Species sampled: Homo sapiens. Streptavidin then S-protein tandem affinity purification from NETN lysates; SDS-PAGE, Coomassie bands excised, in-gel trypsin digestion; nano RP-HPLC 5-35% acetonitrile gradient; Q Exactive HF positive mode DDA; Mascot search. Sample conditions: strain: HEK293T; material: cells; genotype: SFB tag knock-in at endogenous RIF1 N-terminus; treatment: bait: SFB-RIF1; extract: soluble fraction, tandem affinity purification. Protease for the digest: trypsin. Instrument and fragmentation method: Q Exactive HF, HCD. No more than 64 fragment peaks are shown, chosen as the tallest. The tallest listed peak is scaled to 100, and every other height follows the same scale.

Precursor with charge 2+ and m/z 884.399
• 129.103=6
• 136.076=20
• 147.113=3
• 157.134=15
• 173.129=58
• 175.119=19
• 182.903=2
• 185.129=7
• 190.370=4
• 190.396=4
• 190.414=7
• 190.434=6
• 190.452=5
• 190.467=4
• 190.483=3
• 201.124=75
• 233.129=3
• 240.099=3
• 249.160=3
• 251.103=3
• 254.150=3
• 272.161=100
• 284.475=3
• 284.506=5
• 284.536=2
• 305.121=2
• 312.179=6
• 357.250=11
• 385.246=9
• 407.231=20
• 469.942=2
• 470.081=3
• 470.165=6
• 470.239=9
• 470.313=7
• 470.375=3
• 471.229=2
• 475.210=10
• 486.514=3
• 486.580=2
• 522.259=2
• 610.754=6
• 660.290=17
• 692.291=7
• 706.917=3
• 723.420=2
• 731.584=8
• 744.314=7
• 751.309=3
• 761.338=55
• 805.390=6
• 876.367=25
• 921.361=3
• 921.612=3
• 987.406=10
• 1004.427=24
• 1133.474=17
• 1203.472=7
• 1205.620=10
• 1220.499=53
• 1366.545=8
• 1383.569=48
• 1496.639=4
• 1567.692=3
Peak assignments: y(1) +R at 175.12, y(2) +H at 312.18, y(3) +M[+31.9898] at 475.21, y(5) +GQ at 660.29, y(6) +T at 761.34, y(7) +D at 876.37, y(8) +Q at 1004.43, y(9) +E at 1133.47, y(10) +S at 1220.50, y(10) 2+ at 610.75, y(11) +Y at 1383.57, y(11) 2+ at 692.29, y(12) +I at 1496.64, y(13) +A at 1567.69, b(2) +TV at 201.12, b(3) +A at 272.16, b(4) +I at 385.25, y(6)-NH3 at 744.31, y(8)-NH3 at 987.41, y(10)-NH3 at 1203.47, y(11)-NH3 at 1366.55, b(3)-H2O at 254.15, a(2) at 173.13, a(4) at 357.25, internal AI-CO at 157.13, internal AI at 185.13, internal YS at 251.10, imm. Y at 136.08
Candidates, best first: {"TVAIYSEQDTGQM[+31.9898]HR": "probable, 90%"}
Modified residues: dioxidation on M13; Formula: C72H114N22O28S; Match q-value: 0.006; Precursor neutral mass: 1766.783 Da